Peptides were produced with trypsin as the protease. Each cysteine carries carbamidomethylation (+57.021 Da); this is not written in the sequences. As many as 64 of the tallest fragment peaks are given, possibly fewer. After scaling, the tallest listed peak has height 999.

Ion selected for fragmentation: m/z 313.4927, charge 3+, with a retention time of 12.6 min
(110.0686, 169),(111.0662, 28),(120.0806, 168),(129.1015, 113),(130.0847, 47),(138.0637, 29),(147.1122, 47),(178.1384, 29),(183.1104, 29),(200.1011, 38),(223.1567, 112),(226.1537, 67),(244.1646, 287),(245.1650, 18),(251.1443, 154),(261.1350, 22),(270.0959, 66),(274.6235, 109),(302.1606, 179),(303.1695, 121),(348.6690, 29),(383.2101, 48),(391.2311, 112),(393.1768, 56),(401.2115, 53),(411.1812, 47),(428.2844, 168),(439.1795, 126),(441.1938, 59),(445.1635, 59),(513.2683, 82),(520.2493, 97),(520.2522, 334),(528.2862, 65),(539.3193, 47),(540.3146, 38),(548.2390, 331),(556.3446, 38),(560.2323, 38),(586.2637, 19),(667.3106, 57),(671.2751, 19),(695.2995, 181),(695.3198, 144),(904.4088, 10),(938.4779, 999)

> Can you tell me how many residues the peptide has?
7 amino acid residues.

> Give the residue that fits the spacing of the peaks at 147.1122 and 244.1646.
The peaks are 97.0524 apart, matching proline (P) with residue mass 97.0528.

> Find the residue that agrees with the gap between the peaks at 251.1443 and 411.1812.
The difference is 160.0369, which corresponds to cysteine (C) with carbamidomethylation, residue mass 160.0306.

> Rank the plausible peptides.
HICHFPK (99%)

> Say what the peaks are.
110.0686 imm(H); 120.0806 imm(F); 129.1015 y1-18; 130.0847 y1-17; 147.1122 y1; 223.1567 a2; 226.1537 y2-18; 244.1646 y2; 245.1650 y2 isotope; 251.1443 b2; 274.6235 b4^2+; 391.2311 y3; 393.1768 b3-18; 401.2115 y6^2+; 411.1812 b3; 445.1635 internal CHF; 520.2493 a4; 528.2862 y4; 548.2390 b4; 667.3106 a5; 695.2995 b5

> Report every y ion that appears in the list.
y1, y2, y3, y4 and y6.

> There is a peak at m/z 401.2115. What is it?
The annotation at m/z 401.2115 is y6^2+, which stands for the last 6 residues (ICHFPK), charge 2+.

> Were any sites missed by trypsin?
There are none.

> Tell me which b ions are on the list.
b2, b3, b4 and b5.